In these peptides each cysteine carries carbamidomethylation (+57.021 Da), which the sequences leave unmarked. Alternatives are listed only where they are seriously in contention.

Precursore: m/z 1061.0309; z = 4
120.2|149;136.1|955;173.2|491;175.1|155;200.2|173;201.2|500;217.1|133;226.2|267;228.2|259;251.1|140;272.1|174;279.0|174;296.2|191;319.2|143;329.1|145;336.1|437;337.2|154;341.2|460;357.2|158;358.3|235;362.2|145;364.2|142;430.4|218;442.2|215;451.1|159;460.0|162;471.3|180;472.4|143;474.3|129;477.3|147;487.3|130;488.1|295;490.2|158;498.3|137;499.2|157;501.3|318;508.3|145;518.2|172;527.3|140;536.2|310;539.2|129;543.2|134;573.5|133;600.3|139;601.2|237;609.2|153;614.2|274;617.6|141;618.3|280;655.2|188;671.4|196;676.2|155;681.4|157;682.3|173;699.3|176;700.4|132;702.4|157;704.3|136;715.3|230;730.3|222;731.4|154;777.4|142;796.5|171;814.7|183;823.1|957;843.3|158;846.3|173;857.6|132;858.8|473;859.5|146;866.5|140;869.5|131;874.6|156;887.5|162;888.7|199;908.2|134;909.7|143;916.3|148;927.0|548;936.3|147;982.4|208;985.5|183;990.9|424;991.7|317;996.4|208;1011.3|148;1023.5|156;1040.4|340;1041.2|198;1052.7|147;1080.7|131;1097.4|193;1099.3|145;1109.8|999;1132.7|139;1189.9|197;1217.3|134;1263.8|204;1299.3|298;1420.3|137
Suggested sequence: SLYGDYDTPQDFLEAFDALVQHAPNAQPALQAVINRPR (0.99)
Modifications: none; Formula: C190H286N52O59; Monoisotopic mass: 4240.0978 Da; Cleavages seen: 13 of 37; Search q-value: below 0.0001; Precursor neutral mass: 4240.094 Da; Stretches of unproven order: S1-L2, G4-D5, D7-T8, P9-F12, L13-D17, V20-Q21, H22-V33, I34-R36
Fragment annotation: 175.1: y1+, 272.1: y2+, 655.2: y5+, 927.0: y17++, 1040.4: y19++, 1097.4: y20++, 1132.7: y21++, 1420.3: y26++, 1109.8: y30+++, 201.2: b2+, 364.2: b3+, 536.2: b5+, 699.3: b6+, 518.2: b5-H2O+, 681.4: b6-H2O+, 173.2: a2+, 336.1: a3+, 823.1: y15++ or b14++, 858.8: y16++ or b15++, 1263.8: y23++ or b22++, 1299.3: y24++ or b23++, 120.2: immonium F, 136.1: immonium Y

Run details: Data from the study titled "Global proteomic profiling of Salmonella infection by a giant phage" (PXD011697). Recorded for this sample: organism: Salmonella enterica serovar Typhimurium; material: cells; medium: M9CA medium with glucose. The peptides come from proteins digested with trypsin. The mass spectrometer was Orbitrap Fusion Lumos. Fragment masses are of low resolution, good to about 0.5 m/z.